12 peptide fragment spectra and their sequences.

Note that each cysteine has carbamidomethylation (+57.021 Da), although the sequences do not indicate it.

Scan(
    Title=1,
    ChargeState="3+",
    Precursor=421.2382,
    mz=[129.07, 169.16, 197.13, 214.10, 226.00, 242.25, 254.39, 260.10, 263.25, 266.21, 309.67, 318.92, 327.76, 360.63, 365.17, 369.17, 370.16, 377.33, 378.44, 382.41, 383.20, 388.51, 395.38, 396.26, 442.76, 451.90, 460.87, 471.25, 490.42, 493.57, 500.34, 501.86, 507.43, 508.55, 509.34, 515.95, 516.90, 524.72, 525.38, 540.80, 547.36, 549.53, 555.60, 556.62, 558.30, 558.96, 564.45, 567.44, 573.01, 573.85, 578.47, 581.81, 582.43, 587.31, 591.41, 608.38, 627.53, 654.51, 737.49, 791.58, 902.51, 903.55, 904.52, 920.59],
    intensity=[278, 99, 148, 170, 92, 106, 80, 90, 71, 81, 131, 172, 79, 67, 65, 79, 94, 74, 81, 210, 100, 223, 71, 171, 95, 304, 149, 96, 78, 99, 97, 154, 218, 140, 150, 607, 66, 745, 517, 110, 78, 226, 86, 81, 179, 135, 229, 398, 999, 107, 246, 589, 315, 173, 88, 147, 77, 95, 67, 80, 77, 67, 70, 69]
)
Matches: {"VNKEHEHKLK": "99%"}
Measured neutral mass: 1260.693 Da
Fragment ions: 129.07: y1-H2O, 197.13: b2-NH3, 214.10: b2, 242.25: y2-H2O, 260.10: y2, 263.25: y4^2+, 327.76: y5^2+, 369.17: b6^2+, 388.51: y3 or y9^3+, 396.26: y6^2+, 451.90: y7-H2O^2+, 460.87: y7^2+, 471.25: b4, 501.86: b8^2+, 507.43: y4-H2O, 515.95: y8-H2O^2+, 524.72: y8^2+, 525.38: y4, 549.53: b9-H2O^2+, 558.30: b9^2+, 573.01: y9-H2O^2+, 581.81: y9^2+, 608.38: b5, 654.51: y5, 737.49: b6, 791.58: y6, 902.51: y7-H2O, 920.59: y7

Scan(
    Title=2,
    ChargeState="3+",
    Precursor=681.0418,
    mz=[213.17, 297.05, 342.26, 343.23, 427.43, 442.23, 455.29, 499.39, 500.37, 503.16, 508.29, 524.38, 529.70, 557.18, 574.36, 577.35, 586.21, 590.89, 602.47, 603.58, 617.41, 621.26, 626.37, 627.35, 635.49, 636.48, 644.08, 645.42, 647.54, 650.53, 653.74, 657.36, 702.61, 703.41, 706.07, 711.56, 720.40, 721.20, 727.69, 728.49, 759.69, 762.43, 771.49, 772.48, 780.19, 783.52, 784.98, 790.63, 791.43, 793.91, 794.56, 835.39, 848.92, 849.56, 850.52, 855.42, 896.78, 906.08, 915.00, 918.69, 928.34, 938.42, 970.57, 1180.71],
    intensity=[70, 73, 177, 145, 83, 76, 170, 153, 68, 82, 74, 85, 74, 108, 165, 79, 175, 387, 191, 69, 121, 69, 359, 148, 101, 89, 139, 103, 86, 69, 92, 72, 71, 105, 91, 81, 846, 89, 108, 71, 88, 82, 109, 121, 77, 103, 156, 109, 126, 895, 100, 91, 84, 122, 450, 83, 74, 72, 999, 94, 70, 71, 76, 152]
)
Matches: {"LVELFSTAPIGSHWGVLSK": "90%"}
Measured neutral mass: 2040.104 Da
Fragment ions: 213.17: b2, 342.26: b3, 455.29: b4, 503.16: y5, 529.70: y15^3+, 590.89: y11^2+, 602.47: b5, 603.58: b5 13C, 626.37: y12^2+, 711.56: y14-H2O^2+, 720.40: y14^2+, 772.48: b7-H2O, 790.63: b7, 793.91: y15^2+, 850.52: y16^2+, 906.08: y17-H2O^2+, 915.00: y17^2+, 970.57: y9, 1180.71: y11

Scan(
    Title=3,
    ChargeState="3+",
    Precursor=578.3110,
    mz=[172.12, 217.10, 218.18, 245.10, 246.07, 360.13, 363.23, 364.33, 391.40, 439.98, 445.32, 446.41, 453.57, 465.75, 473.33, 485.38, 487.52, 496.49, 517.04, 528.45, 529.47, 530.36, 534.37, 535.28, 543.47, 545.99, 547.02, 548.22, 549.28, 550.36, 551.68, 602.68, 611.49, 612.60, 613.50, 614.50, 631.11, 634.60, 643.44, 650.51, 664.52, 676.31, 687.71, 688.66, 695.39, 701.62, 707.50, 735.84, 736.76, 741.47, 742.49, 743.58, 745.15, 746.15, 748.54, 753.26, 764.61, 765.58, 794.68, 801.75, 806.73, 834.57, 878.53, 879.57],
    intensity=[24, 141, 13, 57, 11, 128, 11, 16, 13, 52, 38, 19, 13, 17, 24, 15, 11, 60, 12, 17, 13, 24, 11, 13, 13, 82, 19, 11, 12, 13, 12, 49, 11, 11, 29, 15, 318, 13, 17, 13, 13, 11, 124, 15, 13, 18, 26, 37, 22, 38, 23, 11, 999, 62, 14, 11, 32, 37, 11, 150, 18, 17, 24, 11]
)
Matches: {"MIDLGLVLHQGAYFR": "99%"}
Measured neutral mass: 1731.911 Da
Fragment ions: 217.10: a2, 245.10: b2, 360.13: b3, 439.98: y7^2+, 445.32: a4, 473.33: b4, 496.49: y8^2+, 530.36: b5, 545.99: y9^2+, 602.68: y10^2+, 613.50: y5, 614.50: y5 13C, 631.11: y11^2+, 687.71: y12^2+, 741.47: y6, 745.15: y13^2+, 801.75: y14^2+, 878.53: y7, 879.57: y7 13C

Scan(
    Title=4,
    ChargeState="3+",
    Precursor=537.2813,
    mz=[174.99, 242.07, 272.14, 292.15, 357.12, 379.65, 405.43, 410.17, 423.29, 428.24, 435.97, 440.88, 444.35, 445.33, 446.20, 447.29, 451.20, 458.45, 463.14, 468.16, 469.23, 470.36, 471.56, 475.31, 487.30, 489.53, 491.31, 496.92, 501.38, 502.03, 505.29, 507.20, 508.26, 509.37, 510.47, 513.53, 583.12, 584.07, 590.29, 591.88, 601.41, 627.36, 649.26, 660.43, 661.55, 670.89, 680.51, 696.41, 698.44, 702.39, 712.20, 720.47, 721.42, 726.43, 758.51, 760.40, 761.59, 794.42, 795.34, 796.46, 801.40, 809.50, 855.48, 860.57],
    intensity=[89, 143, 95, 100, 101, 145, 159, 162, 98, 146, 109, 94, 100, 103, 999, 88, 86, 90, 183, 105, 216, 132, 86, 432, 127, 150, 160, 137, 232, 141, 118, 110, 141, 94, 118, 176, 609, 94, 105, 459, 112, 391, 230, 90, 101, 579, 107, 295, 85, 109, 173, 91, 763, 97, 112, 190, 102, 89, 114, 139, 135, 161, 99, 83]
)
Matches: {"APTSANSTAILHPSSR": "99%"}
Measured neutral mass: 1608.822 Da
Fragment ions: 357.12: b4 or y10^3+, 405.43: y7^2+, 428.24: b5, 440.88: y8^2+, 446.20: y4, 447.29: y4 13C, 491.31: y9^2+, 583.12: b12^2+ or y5, 591.88: y11^2+, 627.36: y12^2+, 670.89: y13^2+, 696.41: y6, 721.42: y14^2+, 801.40: b9, 809.50: y7

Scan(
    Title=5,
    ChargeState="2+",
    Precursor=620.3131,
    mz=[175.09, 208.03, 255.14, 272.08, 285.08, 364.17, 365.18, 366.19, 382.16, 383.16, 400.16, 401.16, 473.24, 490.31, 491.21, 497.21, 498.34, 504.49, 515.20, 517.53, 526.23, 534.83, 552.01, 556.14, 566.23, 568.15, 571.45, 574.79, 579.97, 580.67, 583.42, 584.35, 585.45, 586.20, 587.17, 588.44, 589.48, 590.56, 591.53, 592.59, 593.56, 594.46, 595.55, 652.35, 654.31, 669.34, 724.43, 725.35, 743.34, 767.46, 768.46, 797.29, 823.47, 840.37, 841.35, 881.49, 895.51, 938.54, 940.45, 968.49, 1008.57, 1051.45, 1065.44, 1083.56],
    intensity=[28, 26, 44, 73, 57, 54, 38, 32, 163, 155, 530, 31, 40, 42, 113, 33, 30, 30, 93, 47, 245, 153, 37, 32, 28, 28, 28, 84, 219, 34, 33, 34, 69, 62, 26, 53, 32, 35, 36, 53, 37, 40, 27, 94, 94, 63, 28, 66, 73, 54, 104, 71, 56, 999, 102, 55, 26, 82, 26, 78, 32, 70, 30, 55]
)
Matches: {"RDQDAHTIQR": "99%"}
Measured neutral mass: 1238.612 Da
Fragment ions: 175.09: y1, 255.14: b2-NH3, 272.08: b2, 285.08: y2-H2O, 382.16: b3-H2O, 400.16: b3, 401.16: b3 13C, 497.21: b4-H2O, 515.20: b4, 568.15: b5-H2O, 586.20: b5, 587.17: b5 13C, 654.31: y5, 725.35: y6, 840.37: y7, 841.35: y7 13C, 968.49: y8, 1083.56: y9

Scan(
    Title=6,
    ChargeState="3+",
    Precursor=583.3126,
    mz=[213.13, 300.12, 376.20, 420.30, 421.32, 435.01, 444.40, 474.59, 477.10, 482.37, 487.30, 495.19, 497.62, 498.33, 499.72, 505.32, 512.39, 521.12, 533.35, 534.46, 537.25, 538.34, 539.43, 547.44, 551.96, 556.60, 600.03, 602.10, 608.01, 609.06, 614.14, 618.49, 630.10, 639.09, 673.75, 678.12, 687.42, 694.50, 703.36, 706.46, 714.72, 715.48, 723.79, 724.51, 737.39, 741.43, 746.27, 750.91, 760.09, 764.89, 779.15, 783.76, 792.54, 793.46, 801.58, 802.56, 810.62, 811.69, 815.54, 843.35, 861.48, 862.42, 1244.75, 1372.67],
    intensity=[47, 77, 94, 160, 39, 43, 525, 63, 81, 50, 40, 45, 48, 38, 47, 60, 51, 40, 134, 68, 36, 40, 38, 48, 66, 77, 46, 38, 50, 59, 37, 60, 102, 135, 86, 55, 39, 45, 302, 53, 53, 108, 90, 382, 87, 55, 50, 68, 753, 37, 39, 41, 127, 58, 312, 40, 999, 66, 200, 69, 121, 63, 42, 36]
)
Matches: {"KTLEEMELRIETQK": "99%"}
Measured neutral mass: 1746.916 Da
Fragment ions: 213.13: b2-NH3, 376.20: y3, 420.30: y10-H2O^3+, 444.40: y7^2+, 487.30: y4-H2O, 505.32: y4, 618.49: y5, 630.10: y10-H2O^2+, 639.09: y10^2+, 703.36: y11^2+, 715.48: b6-NH3, 737.39: b12^2+, 760.09: y12^2+, 792.54: b13-H2O^2+, 801.58: b13^2+, 810.62: y13^2+, 843.35: b7-H2O, 861.48: b7, 862.42: b7 13C, 1372.67: b11

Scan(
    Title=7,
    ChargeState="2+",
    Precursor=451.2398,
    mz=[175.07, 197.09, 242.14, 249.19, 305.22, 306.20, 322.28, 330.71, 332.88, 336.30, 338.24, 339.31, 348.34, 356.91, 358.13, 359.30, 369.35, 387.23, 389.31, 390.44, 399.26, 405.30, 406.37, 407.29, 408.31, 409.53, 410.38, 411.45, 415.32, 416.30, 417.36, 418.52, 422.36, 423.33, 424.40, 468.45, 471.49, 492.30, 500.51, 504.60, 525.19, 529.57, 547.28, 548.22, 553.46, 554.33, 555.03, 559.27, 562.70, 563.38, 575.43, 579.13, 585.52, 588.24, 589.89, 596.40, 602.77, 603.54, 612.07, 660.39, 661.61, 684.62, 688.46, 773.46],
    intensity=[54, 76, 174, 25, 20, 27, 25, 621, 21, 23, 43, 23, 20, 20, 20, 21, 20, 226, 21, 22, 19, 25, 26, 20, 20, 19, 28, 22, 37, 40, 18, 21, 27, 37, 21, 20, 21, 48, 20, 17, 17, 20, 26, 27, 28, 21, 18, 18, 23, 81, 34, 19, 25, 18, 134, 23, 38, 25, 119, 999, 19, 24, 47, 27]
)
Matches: {"GALPAWMR": "99%"}
Measured neutral mass: 900.465 Da
Fragment ions: 175.07: y1, 242.14: b3, 306.20: y2, 330.71: y5^2+, 387.23: y6^2+, 410.38: b5, 492.30: y3, 563.38: y4, 596.40: b6, 660.39: y5, 773.46: y6

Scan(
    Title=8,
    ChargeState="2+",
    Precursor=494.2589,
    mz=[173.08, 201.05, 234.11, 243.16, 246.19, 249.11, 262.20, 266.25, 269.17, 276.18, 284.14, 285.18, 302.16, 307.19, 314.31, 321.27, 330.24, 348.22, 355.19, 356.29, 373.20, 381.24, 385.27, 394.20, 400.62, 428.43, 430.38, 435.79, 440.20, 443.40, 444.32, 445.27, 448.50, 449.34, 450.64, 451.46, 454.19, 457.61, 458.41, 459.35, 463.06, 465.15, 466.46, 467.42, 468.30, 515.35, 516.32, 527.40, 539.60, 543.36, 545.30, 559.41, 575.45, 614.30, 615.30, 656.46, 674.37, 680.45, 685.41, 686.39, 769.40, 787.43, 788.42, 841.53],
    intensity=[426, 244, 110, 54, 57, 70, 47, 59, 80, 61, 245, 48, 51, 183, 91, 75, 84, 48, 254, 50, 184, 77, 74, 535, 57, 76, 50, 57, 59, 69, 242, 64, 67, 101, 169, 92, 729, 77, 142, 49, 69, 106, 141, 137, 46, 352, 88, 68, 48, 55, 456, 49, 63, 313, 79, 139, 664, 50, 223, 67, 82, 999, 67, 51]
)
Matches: {"SLLESHSSK": "99%"}
Measured neutral mass: 986.503 Da
Fragment ions: 173.08: a2, 201.05: b2, 234.11: y2, 314.31: b3, 321.27: y3, 394.20: y7^2+, 440.20: y4-H2O, 443.40: b4, 458.41: y4, 459.35: y4 13C, 527.40: y5-H2O, 545.30: y5, 674.37: y6, 769.40: y7-H2O, 787.43: y7, 788.42: y7 13C, 841.53: b8

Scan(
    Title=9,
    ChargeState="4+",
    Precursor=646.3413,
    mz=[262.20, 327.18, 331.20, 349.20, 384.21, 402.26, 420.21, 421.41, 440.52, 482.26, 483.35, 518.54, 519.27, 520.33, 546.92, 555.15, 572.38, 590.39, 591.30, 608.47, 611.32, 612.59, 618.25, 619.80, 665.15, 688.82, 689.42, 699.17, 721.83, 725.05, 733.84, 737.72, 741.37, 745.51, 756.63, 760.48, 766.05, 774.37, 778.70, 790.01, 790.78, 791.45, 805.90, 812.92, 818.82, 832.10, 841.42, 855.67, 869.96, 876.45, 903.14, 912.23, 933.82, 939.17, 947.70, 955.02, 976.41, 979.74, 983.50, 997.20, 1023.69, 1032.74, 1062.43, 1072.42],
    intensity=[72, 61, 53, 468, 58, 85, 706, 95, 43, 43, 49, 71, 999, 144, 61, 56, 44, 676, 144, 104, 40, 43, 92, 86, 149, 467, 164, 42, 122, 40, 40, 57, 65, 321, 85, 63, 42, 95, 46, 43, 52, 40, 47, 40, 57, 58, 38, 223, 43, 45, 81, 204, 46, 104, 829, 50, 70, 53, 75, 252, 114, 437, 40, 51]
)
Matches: {"VLNLDYNPLGDHVAGMLAVAVASSR": "99%"}
Measured neutral mass: 2581.336 Da
Fragment ions: 262.20: y2, 327.18: b3, 331.20: y3-H2O, 349.20: y3, 402.26: y4-H2O, 420.21: y4, 421.41: y4 13C, 519.27: y5, 520.33: y5 13C, 572.38: y6-H2O, 590.39: y6, 591.30: y6 13C, 689.42: y7, 760.48: y8, 790.01: b15^2+, 855.67: b16^2+, 903.14: b17-H2O^2+, 912.23: b17^2+, 947.70: b18^2+, 997.20: b19^2+, 1023.69: b20-H2O^2+, 1032.74: b20^2+

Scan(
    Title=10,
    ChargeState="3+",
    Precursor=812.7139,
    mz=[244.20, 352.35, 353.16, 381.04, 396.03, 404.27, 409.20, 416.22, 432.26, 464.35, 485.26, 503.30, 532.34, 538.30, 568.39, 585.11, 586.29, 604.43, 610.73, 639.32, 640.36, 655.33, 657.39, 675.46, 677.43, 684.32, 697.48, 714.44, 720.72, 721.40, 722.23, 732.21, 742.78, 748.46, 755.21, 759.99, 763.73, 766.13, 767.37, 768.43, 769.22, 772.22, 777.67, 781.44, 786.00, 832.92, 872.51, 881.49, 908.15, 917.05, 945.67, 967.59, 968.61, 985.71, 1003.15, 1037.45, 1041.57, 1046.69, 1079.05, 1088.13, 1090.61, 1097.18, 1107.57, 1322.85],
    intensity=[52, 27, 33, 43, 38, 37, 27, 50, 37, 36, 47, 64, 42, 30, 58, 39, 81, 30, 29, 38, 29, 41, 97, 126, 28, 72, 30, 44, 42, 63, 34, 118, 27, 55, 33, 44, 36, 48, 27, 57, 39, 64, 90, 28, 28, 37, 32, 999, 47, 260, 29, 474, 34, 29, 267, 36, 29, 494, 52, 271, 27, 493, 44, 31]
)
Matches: {"DKTSATAPAGGEQDRTESTETGAR": "90%"}
Measured neutral mass: 2435.120 Da
Fragment ions: 244.20: b2, 404.27: y4, 432.26: b4, 485.26: b5-H2O, 503.30: b5, 586.29: b6-H2O, 604.43: b6, 657.39: b7-H2O, 675.46: b7, 721.40: y7, 722.23: y7 13C, 832.92: y16^2+, 881.49: y17^2+, 917.05: y18^2+, 967.59: y19^2+, 1003.15: y20^2+, 1046.69: y21^2+, 1088.13: y22-H2O^2+, 1090.61: y10-NH3, 1097.18: y22^2+, 1107.57: y10

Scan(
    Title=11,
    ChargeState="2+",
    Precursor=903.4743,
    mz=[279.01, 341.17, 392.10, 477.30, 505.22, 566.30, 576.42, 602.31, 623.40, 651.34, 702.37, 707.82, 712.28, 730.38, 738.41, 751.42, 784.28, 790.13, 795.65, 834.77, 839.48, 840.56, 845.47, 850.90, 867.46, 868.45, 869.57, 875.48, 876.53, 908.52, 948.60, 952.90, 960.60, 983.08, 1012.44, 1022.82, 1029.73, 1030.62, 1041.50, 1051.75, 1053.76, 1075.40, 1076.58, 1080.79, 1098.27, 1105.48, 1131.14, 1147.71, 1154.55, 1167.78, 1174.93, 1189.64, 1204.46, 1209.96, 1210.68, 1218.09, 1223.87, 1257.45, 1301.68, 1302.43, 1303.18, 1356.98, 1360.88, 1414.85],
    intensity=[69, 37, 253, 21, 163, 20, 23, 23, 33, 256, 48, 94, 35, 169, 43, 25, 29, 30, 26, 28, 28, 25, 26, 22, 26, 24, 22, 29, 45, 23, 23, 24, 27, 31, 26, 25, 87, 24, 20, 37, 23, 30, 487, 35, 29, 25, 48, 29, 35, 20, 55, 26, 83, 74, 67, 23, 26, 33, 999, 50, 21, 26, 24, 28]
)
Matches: {"DYLLPGAPAGLYEELGK": "99%"}
Measured neutral mass: 1804.934 Da
Fragment ions: 279.01: b2, 392.10: b3, 477.30: a4, 505.22: b4, 602.31: b5, 651.34: y13^2+, 702.37: a7, 707.82: y14^2+, 712.28: b7-H2O, 730.38: b7, 738.41: y6, 908.52: y8, 1076.58: y10, 1147.71: y11, 1204.46: y12, 1301.68: y13, 1414.85: y14

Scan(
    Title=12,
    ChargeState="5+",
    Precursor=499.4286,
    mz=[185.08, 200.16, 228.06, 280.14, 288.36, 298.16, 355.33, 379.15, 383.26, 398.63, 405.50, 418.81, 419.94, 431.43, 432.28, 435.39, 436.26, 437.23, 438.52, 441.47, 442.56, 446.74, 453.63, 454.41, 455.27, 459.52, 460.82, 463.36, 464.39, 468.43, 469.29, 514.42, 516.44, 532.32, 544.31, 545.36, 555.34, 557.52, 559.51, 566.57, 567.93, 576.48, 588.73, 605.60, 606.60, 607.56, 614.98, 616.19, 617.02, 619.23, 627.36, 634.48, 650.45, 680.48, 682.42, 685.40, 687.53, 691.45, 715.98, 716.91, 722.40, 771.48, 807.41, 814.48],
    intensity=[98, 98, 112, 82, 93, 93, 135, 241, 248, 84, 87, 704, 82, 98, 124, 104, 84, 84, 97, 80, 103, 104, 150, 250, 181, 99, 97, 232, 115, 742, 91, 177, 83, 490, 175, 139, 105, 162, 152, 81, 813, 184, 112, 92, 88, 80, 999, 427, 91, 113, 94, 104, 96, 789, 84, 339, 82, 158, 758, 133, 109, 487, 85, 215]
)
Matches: {"HSGGHFAAAVQAMDCETHSPQVR": "90%"}
Measured neutral mass: 2492.107 Da
Fragment ions: 383.26: b8^2+, 418.81: b9^2+, 468.43: b10^2+, 532.32: b11^2+, 567.93: b12^2+, 614.98: y10^2+, 680.48: y11^2+, 715.98: y12^2+

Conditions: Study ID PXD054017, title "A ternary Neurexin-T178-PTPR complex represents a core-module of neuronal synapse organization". The study's record names Mus musculus and Rattus norvegicus. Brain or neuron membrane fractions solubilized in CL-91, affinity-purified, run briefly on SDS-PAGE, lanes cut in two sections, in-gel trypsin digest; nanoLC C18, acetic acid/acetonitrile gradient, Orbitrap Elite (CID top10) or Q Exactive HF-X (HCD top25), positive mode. Sample conditions: material: brain membrane fraction; treatment: affinity purification with anti-NRX1A; method: Orbitrap Elite, CID top10. The digest was prepared with trypsin. Fragment masses are of low resolution, good to about 0.5 m/z.